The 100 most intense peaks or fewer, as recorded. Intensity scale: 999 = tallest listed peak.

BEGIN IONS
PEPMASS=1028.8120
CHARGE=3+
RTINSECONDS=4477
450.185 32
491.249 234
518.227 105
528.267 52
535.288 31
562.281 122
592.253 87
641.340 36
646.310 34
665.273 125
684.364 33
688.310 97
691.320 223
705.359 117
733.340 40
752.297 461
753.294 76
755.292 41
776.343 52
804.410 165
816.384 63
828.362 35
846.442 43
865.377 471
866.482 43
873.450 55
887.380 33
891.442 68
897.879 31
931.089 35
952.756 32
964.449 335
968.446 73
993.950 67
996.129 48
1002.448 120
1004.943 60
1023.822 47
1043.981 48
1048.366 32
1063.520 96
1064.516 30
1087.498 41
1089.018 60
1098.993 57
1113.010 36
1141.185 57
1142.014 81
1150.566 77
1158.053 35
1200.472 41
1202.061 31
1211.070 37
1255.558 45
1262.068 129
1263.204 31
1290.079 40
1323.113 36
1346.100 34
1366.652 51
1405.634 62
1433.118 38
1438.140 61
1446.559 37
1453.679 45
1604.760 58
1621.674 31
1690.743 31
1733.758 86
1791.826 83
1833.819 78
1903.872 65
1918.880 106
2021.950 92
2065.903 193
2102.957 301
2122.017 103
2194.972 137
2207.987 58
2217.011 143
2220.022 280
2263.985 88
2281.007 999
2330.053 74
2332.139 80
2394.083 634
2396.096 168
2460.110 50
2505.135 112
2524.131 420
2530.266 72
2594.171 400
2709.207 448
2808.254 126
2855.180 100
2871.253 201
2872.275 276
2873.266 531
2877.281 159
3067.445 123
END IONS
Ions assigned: 491.249 [b4]; 518.227 [y4]; 562.281 [b5]; 665.273 [y5]; 691.320 [b6]; 752.297 [y6]; 753.294 [y6 isotope]; 804.410 [b7]; 816.384 [b14++]; 865.377 [y7]; 873.450 [b8-H2O]; 891.442 [b8]; 964.449 [y8]; 1002.448 [b18-H2O++]; 1063.520 [y9]; 1064.516 [y9 isotope]; 1150.566 [y10]; 1158.053 [b21-H2O++]; 1202.061 [b22-NH3++]; 1262.068 [y22++]; 1346.100 [y24-H2O++]; 1453.679 [y13]; 1833.819 [b16]; 1918.880 [y17]; 2065.903 [y18]; 2102.957 [b19-H2O]; 2217.011 [y20-CH4SO]; 2220.022 [b20]; 2263.985 [y20-NH3]; 2281.007 [y20]; 2394.083 [y21]; 2505.135 [y22-H2O]; 2594.171 [y23]; 2709.207 [y24]; 2808.254 [y25-CH4SO]; 2855.180 [y25-NH3]
ID: VLYDAELSQM[Oxidation]QTHVSDTSVVLSM[Oxidation]DNNR, 99%
Modifications: oxidation on M10 and oxidation on M23
Precursor error: -1.1 ppm
Intensity explained: 59%
Bonds covered: 17 of 26
Species: Homo sapiens
Order taken from the database: V1-Y3, Q11-V14, S15-D16, D24-R27

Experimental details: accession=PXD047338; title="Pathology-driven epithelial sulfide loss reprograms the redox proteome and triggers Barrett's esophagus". Material from Homo sapiens was analysed. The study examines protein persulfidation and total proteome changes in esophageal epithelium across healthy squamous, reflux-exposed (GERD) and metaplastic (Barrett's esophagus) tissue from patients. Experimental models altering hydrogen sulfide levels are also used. Conditions of this sample: material: esophageal biopsy. Digested with trypsin. Data acquired on timsTOF Pro 2.